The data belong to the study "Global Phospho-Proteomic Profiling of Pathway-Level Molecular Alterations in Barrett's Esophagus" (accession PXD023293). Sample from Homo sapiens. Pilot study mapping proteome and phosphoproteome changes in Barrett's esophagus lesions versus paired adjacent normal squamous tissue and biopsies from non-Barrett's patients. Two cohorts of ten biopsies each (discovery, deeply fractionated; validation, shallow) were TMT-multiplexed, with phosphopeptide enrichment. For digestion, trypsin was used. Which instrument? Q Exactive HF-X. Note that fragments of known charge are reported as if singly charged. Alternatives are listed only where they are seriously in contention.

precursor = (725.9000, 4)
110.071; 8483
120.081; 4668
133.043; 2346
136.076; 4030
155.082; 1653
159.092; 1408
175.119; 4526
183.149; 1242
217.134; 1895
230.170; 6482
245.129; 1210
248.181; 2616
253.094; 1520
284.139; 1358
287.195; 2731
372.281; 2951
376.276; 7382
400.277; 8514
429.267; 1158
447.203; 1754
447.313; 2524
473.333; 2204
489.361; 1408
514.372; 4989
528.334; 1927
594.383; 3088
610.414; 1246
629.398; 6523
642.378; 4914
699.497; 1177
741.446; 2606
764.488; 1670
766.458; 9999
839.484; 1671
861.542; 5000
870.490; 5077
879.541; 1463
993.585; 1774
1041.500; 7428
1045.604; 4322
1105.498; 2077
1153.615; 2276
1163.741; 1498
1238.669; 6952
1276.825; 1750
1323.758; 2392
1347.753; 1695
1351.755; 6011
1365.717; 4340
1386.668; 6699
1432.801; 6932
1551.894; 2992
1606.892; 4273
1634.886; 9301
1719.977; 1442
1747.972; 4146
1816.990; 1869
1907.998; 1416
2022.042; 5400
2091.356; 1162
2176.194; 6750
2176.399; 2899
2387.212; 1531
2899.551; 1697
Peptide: [TMT6plex]-GIPLNDQDRIPWLC[Carbamidomethyl]NLHDILLR
Conf.: 99%
Also possible: none
Modified residues: a TMT 6/10/11-plex tag on the N-terminus and carbamidomethylation on C14
Mass error: +0.5 ppm
Explained intensity: 50%
Cleavages seen: 14 of 21
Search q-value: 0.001
Protein: Probable gluconokinase (IDNK, Q5T6J7)
Residues: 50-71
Protein's organism: Homo sapiens
Neutral mass: 2899.571 Da
Residues whose order the peaks leave open: P3-L4, N5-D6, Q7-R9, P11-W12
Ions assigned:
- 110.071: imm(H)
- 133.043: imm(C(cam))
- 159.092: imm(W)
- 175.119: y(1)
- 230.170: intact tag
- 253.094: int. HD
- 284.139: int. PW
- 287.195: b(1)
- 372.281: a(2)
- 400.277: b(2)
- 514.372: y(4)
- 610.414: b(4)
- 629.398: y(5)
- 766.458: y(6)
- 839.484: b(6)
- 879.541: y(7)
- 993.585: y(8)
- 1153.615: y(9)
- 1238.669: b(9)
- 1323.758: a(10)
- 1351.755: b(10)
- 1606.892: a(12)
- 1634.886: b(12)
- 1719.977: a(13)
- 1747.972: b(13)
- 1907.998: b(14)
- 2022.042: b(15)
- 2387.212: b(18)